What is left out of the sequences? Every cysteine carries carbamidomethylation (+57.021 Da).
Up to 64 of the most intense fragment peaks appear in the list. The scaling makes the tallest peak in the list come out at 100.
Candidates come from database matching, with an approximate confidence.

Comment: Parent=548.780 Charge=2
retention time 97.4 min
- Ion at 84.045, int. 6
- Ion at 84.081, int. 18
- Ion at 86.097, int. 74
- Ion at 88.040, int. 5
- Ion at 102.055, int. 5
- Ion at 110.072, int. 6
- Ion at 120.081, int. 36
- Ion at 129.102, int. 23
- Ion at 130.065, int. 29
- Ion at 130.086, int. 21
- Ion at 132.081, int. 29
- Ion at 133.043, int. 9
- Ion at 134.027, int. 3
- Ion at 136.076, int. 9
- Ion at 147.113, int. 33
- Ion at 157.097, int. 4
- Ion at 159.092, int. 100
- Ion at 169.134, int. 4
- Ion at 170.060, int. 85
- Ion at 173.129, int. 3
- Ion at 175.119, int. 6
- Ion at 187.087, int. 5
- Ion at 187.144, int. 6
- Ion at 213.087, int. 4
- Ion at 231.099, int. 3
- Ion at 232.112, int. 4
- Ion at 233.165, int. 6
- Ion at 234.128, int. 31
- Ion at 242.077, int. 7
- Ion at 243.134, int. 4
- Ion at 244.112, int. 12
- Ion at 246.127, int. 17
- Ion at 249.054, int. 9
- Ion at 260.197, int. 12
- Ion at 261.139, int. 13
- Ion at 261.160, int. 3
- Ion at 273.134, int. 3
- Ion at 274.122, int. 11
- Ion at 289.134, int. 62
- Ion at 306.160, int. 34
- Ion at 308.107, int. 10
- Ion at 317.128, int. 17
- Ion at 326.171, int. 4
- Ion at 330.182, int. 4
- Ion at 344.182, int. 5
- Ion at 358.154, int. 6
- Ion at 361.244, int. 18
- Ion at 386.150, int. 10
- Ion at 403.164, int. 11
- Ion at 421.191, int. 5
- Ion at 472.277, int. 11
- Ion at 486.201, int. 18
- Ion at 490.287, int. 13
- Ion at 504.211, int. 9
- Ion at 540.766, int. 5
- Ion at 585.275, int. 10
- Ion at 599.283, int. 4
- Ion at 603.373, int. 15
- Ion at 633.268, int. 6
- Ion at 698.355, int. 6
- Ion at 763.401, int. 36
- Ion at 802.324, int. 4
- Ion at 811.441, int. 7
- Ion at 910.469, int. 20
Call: WFCIETIK [0.99]
Chemical formula: C52H77N11O13S | Theoretical neutral mass: 1095.5423 Da | Matched intensity: 56% | Source protein: Cysteine-rich with EGF-like domains 2 (creld2, A0A8C4ESS8) | Residues: 123-130 | Protein's organism: Dicentrarchus labrax | Precursor neutral mass: 1095.545 Da | Order taken from the database: none
Assignments:
84.045,immonium E-H2O
84.081,immonium K-NH3
86.097,immonium L/I
102.055,immonium E
120.081,immonium F
129.102,y1-H2O
130.086,y1-NH3
133.043,immonium C(cam)
147.113,y1
159.092,immonium W
213.087,internal ET-H2O
231.099,internal ET
243.134,internal IE
246.127,internal CI-CO
260.197,y2
274.122,internal CI
306.160,a2
308.107,internal FC
326.171,internal IET-H2O
344.182,internal IET
361.244,y3
403.164,internal CIE
421.191,internal FCI
472.277,y4-H2O
490.287,y4
504.211,internal CIET
603.373,y5
763.401,y6
910.469,y7

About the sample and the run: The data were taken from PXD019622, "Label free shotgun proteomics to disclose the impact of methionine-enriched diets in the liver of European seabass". The sample under study is from Dicentrarchus labrax. Recorded for this sample: material: liver; time: 85 days of feeding. Protease: trypsin. Measured on Q Exactive.